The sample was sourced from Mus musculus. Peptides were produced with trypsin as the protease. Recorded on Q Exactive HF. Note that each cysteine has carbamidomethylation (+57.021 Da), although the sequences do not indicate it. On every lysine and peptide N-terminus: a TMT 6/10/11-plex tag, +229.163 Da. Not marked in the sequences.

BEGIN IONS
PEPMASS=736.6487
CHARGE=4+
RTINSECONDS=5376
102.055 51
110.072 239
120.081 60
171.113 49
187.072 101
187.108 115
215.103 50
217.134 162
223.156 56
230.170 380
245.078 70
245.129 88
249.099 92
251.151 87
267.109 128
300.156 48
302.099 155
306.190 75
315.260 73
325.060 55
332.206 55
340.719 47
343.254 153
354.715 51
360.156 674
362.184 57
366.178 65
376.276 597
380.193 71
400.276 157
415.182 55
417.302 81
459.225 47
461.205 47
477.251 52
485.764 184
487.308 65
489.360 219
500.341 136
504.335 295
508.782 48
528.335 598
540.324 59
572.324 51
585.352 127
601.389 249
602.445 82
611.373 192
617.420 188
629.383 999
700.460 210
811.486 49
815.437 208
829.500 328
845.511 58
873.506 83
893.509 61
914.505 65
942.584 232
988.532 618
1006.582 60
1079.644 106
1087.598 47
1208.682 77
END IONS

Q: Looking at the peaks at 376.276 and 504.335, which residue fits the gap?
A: The gap is 128.059, which matches glutamine (Q), residue mass 128.059.

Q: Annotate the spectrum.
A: 102.055 imm(E); 110.072 imm(H); 120.081 imm(F); 171.113 int(VA); 187.072 int(AD); 187.108 int(DV-28); 215.103 int(DV); 217.134 int(PF-28); 223.156 int(HL-28); 230.170 cleaved tag; 245.078 int(DE); 245.129 int(PF); 249.099 int(EH-18); 251.151 int(HL); 267.109 int(EH); 300.156 int(EGL); 302.099 int(DEG); 315.260 a1; 343.254 b1; 360.156 int(PFD); 362.184 int(EHL-18); 366.178 int(VEH); 376.276 y1; 380.193 int(EHL); 400.276 b2; 415.182 int(VADE); 459.225 int(PFDV); 461.205 int(TPFD); 487.308 y2-17; 500.341 a3; 504.335 y2; 528.335 b3; 540.324 y7-64(2+); 572.324 y7(2+); 601.389 a4; 611.373 b4-18; 617.420 y3; 629.383 b4; 700.460 y4-64; 829.500 y5-64; 845.511 a6; 873.506 b6; 942.584 y6-64; 988.532 b7; 1006.582 y6; 1079.644 y7-64; 1087.598 b8; 1208.682 y8-64

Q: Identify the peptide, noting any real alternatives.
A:
- LGQTPFDVADEGLVEHLEM[Oxidation]LQK (confidence 0.99)

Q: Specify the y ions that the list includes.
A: y1, y2, y3, y6 and y7.

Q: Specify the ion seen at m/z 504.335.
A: The ion y2 accounts for m/z 504.335: the last 2 residues (QK), charge 1+.

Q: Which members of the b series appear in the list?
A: b1, b2, b3, b4, b6, b7 and b8.